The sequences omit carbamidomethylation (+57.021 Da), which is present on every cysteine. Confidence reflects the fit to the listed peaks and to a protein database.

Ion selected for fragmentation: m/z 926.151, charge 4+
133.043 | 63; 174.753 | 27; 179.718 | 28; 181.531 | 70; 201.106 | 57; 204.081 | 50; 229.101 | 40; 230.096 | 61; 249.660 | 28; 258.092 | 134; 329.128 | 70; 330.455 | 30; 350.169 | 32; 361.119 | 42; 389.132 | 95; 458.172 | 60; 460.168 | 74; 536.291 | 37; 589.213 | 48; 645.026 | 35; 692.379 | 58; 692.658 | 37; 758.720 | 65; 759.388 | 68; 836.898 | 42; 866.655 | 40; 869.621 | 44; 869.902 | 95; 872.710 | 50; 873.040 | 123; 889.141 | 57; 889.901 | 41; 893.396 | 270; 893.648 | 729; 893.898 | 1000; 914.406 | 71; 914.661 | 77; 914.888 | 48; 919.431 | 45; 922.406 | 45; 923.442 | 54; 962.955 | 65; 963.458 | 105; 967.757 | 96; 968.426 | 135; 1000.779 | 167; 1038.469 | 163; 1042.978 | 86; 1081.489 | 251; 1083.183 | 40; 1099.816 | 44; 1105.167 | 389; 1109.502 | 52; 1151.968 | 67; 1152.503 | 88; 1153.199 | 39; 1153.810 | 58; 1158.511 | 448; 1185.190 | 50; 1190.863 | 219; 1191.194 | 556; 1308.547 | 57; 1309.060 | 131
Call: MPCAELVREPGCGCCSVCARLEGEACGVYTPR
ID confidence: 99%
Other contenders: none found
Elemental formula: C148H241N47O50S7
Monoisotopic mass: 3700.5805 Da
Share of listed intensity explained: 76%
Source protein: Insulin-like growth factor-binding protein 2 (IGFBP2, P18065)
Protein positions: 73-104
Order not shown by the fragments: R8-E9, P10-C14, C18-E22, G23-E24, A25-C26, G27-V28, Y29-R32
Ion assignments: 133.043 -> imm C(cam); 201.106 -> a2; 229.101 -> b2; 329.128 -> internal PCA; 361.119 -> internal CAE; 389.132 -> b3; 458.172 -> internal PCAE; 460.168 -> b4; 536.291 -> y4; 589.213 -> b5; 692.379 -> y6; 869.902 -> y15(2+); 872.710 -> y23(3+); 873.040 -> y23(3+) M+1; 893.396 -> y31(4+); 893.648 -> y31(4+) M+1; 893.898 -> y31(4+) M+2; 919.431 -> y16(2+); 923.442 -> y8; 962.955 -> y17(2+); 963.458 -> y17(2+) M+1; 967.757 -> y25(3+); 1000.779 -> y26(3+); 1038.469 -> y27(3+); 1042.978 -> y18(2+); 1081.489 -> y28(3+); 1105.167 -> y29(3+); 1109.502 -> y10; 1158.511 -> y30(3+); 1190.863 -> y31(3+); 1191.194 -> y31(3+) M+1; 1308.547 -> y23(2+)

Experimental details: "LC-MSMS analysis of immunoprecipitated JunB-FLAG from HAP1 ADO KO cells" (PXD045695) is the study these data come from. Material from Homo sapiens was analysed. Sample details: strain: HAP1; material: cells; genotype: ADO knockout, transfected with JUNB-FLAG plasmid; health: chronic myelogenous leukemia derived cell line; treatment: non-targeting control siRNA; dose: 25 nM siRNA; medium: IMDM; extract: JUNB-FLAG immunoprecipitation (Flag-Trap), Arg-C digest. Note that the data were acquired on Orbitrap Eclipse with HCD fragmentation.